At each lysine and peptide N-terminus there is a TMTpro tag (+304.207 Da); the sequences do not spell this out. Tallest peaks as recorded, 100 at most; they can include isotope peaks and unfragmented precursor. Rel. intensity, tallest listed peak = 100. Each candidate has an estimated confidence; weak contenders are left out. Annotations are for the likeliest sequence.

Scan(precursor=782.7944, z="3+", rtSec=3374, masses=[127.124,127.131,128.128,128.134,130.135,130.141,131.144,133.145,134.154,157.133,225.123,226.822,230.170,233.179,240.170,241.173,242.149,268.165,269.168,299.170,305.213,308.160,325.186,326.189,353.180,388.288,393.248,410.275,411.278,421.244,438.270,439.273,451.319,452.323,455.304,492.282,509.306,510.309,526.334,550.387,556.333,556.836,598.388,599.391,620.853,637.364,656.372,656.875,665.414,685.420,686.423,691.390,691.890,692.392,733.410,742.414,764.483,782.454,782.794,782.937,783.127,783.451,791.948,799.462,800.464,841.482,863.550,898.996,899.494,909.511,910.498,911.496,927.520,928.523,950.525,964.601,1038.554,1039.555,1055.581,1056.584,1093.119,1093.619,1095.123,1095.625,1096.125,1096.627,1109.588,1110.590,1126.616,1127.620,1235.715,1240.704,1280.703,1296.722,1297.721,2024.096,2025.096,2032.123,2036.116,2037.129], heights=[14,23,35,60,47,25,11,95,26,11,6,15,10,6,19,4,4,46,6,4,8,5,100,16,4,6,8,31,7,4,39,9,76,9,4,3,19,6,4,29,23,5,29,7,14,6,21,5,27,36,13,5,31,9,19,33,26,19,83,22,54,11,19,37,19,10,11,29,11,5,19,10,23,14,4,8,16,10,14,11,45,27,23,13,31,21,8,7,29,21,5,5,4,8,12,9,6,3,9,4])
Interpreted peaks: y1+ +K = 451.319 | y2+ +V = 550.387 | y3+ +D = 665.414 | y4+ +V = 764.483 | y5+ +V = 863.550 | y6+ +T = 964.601 | y9+ +EAA = 1235.715 | b3++ +TAK = 455.304 | b5++ +SD = 556.333 | b6+ +E = 1240.704 | b6++ = 620.853 | b7++ +A = 656.372 | b8++ +A = 691.890 | b9++ +T = 742.414 | b10++ +V = 791.948 | b11++ +V = 841.482 | b12++ +D = 898.996 | b9-H2O++ = 733.410 | p+++ = 782.794 | tag ion = 305.213 | reporter ion = 127.124 | reporter ion = 127.131 | reporter ion = 128.128 | reporter ion = 128.134 | reporter ion = 130.135 | reporter ion = 130.141 | reporter ion = 131.144 | reporter ion = 133.145 | reporter ion = 134.154 | y1+ 13C = 452.323 | b5++ 13C = 556.836 | b7++ 13C = 656.875 | b8++ 13C = 692.392 | p+++ 13C = 783.127 | b12++ 13C = 899.494
Shortlist:
  TAKSDEAATVVDVK [99%]
Chemical formula: C84[13C]21H179N19[15N]6O33
Error: -0.4 ppm
Matched intensity: 47%
Bond coverage: 10 of 13
Protein match: Large ribosomal subunit protein bL21 (rplU, Q6MGS3)
Protein positions: 106-119
Precursor neutral mass: 2345.361 Da

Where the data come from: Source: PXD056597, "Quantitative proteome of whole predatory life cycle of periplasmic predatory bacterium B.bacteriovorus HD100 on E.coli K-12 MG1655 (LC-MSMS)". The sample under study is from Bdellovibrio bacteriovorus HD100. The peptides come from proteins digested with trypsin. Data acquired on Orbitrap Fusion Lumos.